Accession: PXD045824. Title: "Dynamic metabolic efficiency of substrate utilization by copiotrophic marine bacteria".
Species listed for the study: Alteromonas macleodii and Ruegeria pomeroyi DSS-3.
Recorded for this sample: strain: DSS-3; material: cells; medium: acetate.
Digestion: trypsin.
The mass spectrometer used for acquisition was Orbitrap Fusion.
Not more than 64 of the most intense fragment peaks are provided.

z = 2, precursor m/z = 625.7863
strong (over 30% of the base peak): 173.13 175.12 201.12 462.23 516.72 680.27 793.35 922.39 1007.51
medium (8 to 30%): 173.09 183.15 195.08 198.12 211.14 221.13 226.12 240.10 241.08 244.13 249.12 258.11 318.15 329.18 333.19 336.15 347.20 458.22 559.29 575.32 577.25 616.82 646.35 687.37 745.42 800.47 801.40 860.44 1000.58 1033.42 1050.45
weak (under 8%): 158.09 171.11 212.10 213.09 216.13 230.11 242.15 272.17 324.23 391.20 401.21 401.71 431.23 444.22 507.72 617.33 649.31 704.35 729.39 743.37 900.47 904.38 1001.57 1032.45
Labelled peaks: 175.12 is y1; 333.19 is y3; 462.23 is y4; 680.27 is y6; 793.35 is y7; 922.39 is y8; 1050.45 is y9; 201.12 is b2; 329.18 is b3; 458.22 is b4; 158.09 is y1-17; 444.22 is y4-18; 904.38 is y8-18; 1032.45 is y9-18; 1033.42 is y9-17; 516.72 is y9-18^2; 173.13 is a2; 230.11 is int. QE-28; 240.10 is int. QE-18; 242.15 is int. LQ; 258.11 is int. QE
Top candidate: SLQEICDEGTR (very strong)
Mods: none
Formula: C49H83N15O21S
Error: -2.3 ppm
Backbone bonds with an ion: 7 of 10
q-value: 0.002
From protein: Fumarate hydratase class I (SPO1498, Q5LTB6)
Order taken from the database: S1-L2, C6-D7, G9-T10